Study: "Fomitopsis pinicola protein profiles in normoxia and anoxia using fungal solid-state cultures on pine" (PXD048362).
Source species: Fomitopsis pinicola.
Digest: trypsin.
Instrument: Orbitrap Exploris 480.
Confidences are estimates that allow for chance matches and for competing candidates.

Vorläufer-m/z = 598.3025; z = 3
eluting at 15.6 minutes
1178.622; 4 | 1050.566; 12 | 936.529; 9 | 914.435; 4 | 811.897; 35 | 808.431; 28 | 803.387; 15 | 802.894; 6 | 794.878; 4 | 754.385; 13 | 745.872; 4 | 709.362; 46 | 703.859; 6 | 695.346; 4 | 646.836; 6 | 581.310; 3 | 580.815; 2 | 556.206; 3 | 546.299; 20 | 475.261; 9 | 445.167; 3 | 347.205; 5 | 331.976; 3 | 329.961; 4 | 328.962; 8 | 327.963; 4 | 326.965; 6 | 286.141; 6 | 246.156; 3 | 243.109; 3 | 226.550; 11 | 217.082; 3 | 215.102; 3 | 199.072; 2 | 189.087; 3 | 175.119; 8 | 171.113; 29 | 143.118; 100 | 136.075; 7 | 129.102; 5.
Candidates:
1. AVDTNNQNKVYAQTAR	secure
Formula: C74H121N25O27
Calculated mass: 1791.8864 Da
Bonds covered: 14 of 15
Measured neutral mass: 1791.886 Da
Stretches of unproven order: A1-V2
Annotation: 136.075 [imm Y], 143.118 [a2], 171.113 [b2], 175.119 [y1], 189.087 [DT-28 internal], 199.072 [DT-18 internal], 215.102 [VD internal], 217.082 [DT internal], 243.109 [NQ internal], 246.156 [y2], 286.141 [b3], 347.205 [y3], 445.167 [DTNN internal], 475.261 [y4], 546.299 [y5], 580.815 [y10-18^2], 581.310 [y10-17^2], 646.836 [y11^2], 695.346 [y12-17^2], 703.859 [y12^2], 709.362 [y6], 745.872 [y13-17^2], 754.385 [y13^2], 802.894 [y14-18^2], 803.387 [y14-17^2], 808.431 [y7], 811.897 [y14^2], 936.529 [y8], 1050.566 [y9], 1178.622 [y10]